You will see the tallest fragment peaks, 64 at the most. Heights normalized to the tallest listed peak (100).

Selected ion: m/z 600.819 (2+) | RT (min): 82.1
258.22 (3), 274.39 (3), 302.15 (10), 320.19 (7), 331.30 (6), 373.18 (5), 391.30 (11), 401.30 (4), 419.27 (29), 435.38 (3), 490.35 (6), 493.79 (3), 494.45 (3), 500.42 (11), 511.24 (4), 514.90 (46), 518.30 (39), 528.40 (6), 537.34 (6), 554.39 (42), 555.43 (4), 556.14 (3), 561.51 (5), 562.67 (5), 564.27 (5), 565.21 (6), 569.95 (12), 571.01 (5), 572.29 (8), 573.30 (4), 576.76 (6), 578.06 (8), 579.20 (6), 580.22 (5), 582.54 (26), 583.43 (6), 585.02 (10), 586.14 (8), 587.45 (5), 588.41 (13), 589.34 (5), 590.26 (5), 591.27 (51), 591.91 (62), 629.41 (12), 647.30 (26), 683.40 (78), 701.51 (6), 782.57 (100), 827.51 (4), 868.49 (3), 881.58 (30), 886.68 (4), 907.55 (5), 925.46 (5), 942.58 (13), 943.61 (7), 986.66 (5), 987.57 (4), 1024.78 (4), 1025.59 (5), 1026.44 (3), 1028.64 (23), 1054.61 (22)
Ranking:
  ATFVVEPYFK, very strong
Monoisotopic mass: 1199.6227 Da | Matched intensity: 65% | Bonds covered: 7 of 9 | From protein: Probable S-adenosylmethionine-dependent methyltransferase CRG1 (CRG1, P38892) | Location: 52-61 | Species: Saccharomyces cerevisiae | Residues the ladder does not order: A1-T2, P7-Y8
What each peak is: y(4) (554.39) | y(5) +E (683.40) | y(6) +V (782.57) | y(7) +V (881.58) | y(8) +F (1028.64) | y(8)++ (514.90) | b(3) +ATF (320.19) | b(4) +V (419.27) | b(5) +V (518.30) | b(6) +E (647.30) | b(8) +PY (907.55) | b(9) +F (1054.61) | y(4)-NH3 (537.34) | b(3)-H2O (302.15) | b(4)-H2O (401.30) | b(5)-H2O (500.42) | b(6)-H2O (629.41) | a(4) (391.30) | a(5) (490.35) | p-H2O++ (591.91) | y(4) isotope (555.43)

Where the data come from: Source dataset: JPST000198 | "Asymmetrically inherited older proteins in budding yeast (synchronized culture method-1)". In terms of species, the sample is from Saccharomyces cerevisiae. Experimental condition: material: mother cells; treatment: alpha-factor synchronization; time: one cell cycle after G1 release; fraction: fraction 12. The sample was digested using trypsin. The measurements were made on LTQ Orbitrap. Fragment masses are of low resolution, good to about 0.5 m/z.